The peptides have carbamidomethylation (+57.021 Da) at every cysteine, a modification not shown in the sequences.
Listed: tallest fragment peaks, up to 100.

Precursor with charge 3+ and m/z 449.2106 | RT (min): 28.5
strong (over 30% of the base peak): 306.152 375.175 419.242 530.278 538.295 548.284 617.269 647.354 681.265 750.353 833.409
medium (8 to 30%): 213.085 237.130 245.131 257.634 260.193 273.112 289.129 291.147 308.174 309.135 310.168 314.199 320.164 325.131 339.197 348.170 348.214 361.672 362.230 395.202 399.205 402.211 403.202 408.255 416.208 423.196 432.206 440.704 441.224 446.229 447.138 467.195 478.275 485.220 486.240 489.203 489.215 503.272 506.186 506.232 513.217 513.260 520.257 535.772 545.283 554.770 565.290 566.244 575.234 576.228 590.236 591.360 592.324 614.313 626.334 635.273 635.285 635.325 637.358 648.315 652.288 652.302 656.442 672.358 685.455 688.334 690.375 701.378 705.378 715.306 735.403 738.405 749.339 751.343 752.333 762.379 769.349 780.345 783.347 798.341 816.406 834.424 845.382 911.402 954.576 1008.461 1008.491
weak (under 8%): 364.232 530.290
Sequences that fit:
  EM[Oxidation]VHADVELMR - 99%
Molecular formula: C55H92N16O19S2
Mass error: -4.9 ppm
Intensity explained: 28%
Bonds covered: 5 of 10
Protein match: GDP-mannose 4,6 dehydratase (GMDS, O60547)
Order not shown by the fragments: E1-H4, L9-R11
Identified fragments: 548.284 y4 | 419.242 y3 | 530.278 y4-H2O | 681.265 b6-H2O | 833.409 y7 | 647.354 y5 | 762.379 y6 | 289.129 y2-NH3 | 798.341 b7 | 485.220 a4 | 213.085 b2-CH4SO | 402.211 y3-NH3 | 635.273 b6-CH4SO | 513.217 b4 | 566.244 b5-H2O | 423.196 internal-VHAD

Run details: Sample organism: Homo sapiens. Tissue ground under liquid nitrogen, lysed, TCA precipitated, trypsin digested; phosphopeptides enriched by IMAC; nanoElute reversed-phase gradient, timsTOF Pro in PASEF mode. Recorded for this sample: material: esophagogastric junction tissue. Proteolytic enzyme: trypsin.